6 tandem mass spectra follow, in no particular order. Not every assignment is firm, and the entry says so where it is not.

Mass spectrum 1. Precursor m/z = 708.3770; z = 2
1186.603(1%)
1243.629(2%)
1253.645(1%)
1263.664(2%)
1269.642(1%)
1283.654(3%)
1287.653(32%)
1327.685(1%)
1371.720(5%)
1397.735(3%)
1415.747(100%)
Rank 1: none found

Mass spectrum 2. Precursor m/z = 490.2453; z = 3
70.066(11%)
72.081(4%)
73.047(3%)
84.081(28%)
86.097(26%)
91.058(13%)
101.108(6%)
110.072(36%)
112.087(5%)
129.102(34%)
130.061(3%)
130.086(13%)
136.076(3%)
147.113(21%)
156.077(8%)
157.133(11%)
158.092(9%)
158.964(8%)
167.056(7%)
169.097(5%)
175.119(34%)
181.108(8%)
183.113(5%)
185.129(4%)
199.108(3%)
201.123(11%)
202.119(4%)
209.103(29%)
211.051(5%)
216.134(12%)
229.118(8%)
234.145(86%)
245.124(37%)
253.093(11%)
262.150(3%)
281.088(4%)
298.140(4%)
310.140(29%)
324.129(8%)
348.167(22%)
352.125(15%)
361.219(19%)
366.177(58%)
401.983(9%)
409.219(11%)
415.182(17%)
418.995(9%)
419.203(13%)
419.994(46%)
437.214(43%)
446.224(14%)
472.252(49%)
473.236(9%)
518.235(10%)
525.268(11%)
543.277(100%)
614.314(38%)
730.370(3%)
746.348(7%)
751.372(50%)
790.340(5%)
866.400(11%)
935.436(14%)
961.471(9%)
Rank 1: none found

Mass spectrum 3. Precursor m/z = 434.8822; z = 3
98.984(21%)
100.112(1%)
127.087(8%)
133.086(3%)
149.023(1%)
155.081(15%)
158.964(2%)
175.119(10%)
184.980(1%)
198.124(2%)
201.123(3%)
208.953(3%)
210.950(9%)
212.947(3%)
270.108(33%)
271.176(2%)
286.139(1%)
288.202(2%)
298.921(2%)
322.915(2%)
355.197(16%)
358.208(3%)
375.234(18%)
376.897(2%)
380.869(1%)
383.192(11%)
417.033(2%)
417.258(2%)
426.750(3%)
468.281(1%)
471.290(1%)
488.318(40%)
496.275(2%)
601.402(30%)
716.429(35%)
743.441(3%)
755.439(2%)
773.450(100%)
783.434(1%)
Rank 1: not identified

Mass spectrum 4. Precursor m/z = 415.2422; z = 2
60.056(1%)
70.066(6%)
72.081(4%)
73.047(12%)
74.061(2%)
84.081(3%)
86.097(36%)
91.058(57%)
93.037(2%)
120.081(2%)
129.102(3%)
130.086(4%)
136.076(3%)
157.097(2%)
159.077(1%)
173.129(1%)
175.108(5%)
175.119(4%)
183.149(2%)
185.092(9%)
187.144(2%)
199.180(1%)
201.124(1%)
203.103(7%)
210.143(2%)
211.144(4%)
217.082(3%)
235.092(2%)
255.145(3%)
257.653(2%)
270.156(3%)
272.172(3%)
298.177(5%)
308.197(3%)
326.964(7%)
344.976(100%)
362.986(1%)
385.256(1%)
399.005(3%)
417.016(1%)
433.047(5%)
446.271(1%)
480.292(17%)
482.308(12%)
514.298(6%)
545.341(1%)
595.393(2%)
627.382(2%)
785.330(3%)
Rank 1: unassigned

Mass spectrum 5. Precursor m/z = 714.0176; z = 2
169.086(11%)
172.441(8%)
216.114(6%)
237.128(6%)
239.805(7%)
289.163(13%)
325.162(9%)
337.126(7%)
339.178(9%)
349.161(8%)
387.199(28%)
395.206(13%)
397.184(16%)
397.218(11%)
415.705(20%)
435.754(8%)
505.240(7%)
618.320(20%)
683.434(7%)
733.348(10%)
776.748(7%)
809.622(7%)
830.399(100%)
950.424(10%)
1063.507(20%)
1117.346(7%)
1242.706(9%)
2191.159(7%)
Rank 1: unknown

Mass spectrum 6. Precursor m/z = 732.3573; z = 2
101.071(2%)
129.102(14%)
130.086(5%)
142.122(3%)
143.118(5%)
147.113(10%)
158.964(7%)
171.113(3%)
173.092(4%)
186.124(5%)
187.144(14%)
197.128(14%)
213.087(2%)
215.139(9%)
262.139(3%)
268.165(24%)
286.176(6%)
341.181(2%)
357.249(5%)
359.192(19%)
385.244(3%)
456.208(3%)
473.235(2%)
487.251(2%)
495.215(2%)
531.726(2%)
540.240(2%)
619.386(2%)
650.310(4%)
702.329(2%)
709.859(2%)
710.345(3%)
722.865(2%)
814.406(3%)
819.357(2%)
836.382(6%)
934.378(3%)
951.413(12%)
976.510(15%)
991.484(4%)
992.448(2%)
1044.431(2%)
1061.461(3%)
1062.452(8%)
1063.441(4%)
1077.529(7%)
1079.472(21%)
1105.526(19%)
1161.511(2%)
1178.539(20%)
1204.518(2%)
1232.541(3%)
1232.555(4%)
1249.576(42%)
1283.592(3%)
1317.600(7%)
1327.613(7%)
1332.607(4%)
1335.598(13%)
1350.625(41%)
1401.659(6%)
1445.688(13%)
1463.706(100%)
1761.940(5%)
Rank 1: unknown

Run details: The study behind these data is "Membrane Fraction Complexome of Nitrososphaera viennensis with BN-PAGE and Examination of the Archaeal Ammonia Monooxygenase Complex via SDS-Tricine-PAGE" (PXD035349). Origin (species): Nitrososphaera viennensis EN76. Membrane fractions were isolated by ultracentrifugation, solubilised with DDM and separated by 3-12% BN-PAGE or 15% SDS-Tricine-PAGE. Gel bands were reduced, alkylated and digested with trypsin, chymotrypsin or GluC, then desalted on C18 StageTips. Analysis by nanoLC-MS/MS on a Q Exactive HF-X with HCD. The proteins underwent trypsin digestion. Peaks come from MaxQuant's processed lists, in which most multiply charged fragments are given as 1+.